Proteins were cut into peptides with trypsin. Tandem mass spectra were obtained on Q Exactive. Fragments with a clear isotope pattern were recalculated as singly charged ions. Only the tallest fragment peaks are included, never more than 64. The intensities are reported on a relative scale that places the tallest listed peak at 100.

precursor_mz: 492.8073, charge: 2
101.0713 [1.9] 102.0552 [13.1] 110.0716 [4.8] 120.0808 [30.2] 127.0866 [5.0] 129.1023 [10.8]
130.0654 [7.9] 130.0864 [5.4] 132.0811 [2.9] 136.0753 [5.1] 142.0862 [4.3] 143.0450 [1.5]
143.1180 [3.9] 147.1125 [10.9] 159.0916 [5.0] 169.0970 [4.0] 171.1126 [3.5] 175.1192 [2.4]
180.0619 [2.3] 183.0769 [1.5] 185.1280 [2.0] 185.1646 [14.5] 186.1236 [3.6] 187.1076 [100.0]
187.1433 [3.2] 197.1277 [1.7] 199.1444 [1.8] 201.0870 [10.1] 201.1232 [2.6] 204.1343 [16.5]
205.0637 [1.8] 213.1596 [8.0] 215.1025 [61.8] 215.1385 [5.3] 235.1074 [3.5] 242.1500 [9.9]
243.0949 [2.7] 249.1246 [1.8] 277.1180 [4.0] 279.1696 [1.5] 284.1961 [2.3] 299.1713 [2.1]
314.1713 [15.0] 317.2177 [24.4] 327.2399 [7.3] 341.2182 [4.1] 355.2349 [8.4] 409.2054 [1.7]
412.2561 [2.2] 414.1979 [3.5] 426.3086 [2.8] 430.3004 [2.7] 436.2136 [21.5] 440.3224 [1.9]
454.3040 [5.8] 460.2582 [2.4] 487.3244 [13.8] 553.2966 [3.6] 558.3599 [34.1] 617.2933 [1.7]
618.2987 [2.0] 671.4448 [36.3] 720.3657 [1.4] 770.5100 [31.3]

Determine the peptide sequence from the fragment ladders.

Precursor (2+) at m/z 492.8073: neutral mass 983.600 Da.

Start at 19.018 (water plus a proton) and follow the y series from the C-terminus:
y1 147.1125: +128.0947 = K
y2 204.1343: +57.0218 = G
y3 317.2177: +113.0834 = L/I
y4 430.3004: +113.0827 = L/I
y5 487.3244: +57.0240 = G
y6 558.3599: +71.0355 = A
y7 671.4448: +113.0849 = L/I
y8 770.5100: +99.0652 = V
Mass difference, last y ion to MH+: 214.10 = a gap consistent with D + V

Reading from the N-terminal end, the b series starts at a proton (1.007):
b2 215.1025: +214.0952 = a gap consistent with D + V
b3 314.1713: +99.0688 = V

These steps get as far as [214.0952 Da]VLAGLLGK, leaving the gaps open. Mass does not tell L from I, so L stands for either.

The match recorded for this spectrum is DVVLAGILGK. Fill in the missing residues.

DV accounts for the 214.0952 gap (calc. 214.095).
Total: 983.602 Da calculated, 983.600 Da from the precursor.

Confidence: high
Labelled peaks: y1-H2O 129.1023, y1-NH3 130.0864, int GI-CO 143.1180, y1 147.1125, int GI 171.1126, int LA 185.1280, int VL-CO 185.1646, y2-H2O 186.1236, a2 187.1076, int VV 199.1444, y2 204.1343, int VL 213.1596, b2 215.1025, int LAG 242.1500, int VLA 284.1961, b3 314.1713, y3 317.2177, int VLAG 341.2182, int LAGI 355.2349, y4 430.3004, y5 487.3244, y6 558.3599, y7 671.4448, y8 770.5100